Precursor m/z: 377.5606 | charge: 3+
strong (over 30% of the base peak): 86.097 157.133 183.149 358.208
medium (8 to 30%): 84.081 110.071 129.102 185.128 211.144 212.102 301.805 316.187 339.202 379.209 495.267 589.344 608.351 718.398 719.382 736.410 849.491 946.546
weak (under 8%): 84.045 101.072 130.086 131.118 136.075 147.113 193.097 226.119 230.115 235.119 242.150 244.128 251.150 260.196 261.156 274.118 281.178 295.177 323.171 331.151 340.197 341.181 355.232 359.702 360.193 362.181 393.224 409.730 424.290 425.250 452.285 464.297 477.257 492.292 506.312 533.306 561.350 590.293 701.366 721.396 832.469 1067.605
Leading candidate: ALPLQIHPNK
ID confidence: 0.99
Mass error: -0.7 ppm; Matched intensity: 88%; Bond coverage: 8 of 9; Protein match: Mannose-6-phosphate isomerase (SMACR_09165, A0A8S8ZWY9); Protein positions: 107-116; Precursor neutral mass: 1129.660 Da; Order not shown by the fragments: A1-L2
Peaks accounted for:
| m/z | ion |
|---|---|
| 84.045 | imm. Q-NH3 |
| 84.081 | imm. K-NH3 |
| 86.097 | imm. L/I |
| 101.072 | imm. Q |
| 110.071 | imm. H |
| 129.102 | y1-H2O |
| 130.086 | y1-NH3 |
| 147.113 | y1 |
| 157.133 | a2 |
| 183.149 | int. LP-CO |
| 185.128 | b2 |
| 211.144 | int. LP |
| 212.102 | int. PN |
| 235.119 | int. HP |
| 242.150 | int. LQ |
| 244.128 | y2-NH3 |
| 251.150 | int. IH |
| 261.156 | y2 |
| 316.187 | y8^3 |
| 339.202 | int. PLQ |
| 340.197 | y3-H2O |
| 341.181 | y3-NH3 |
| 355.232 | int. LQI |
| 358.208 | y3 |
| 360.193 | y6-NH3^2 |
| 379.209 | int. QIH |
| 425.250 | y7^2 |
| 452.285 | int. LPLQ |
| 477.257 | y4-H2O |
| 492.292 | int. LQIH |
| 495.267 | y4 |
| 589.344 | int. PLQIH |
| 608.351 | y5 |
| 719.382 | y6-NH3 |
| 736.410 | y6 |
| 832.469 | y7-NH3 |
| 849.491 | y7 |
| 946.546 | y8 |

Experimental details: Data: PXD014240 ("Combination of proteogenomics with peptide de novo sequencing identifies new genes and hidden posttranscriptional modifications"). Sample origin: Sordaria macrospora. Sample conditions: strain: R19027 (wild type); genotype: wild type; genome: PRJNA391581; material: mycelium; time: 7 days; medium: BMM liquid medium; method: trypsin digestion, pH 8. Cleaved with trypsin.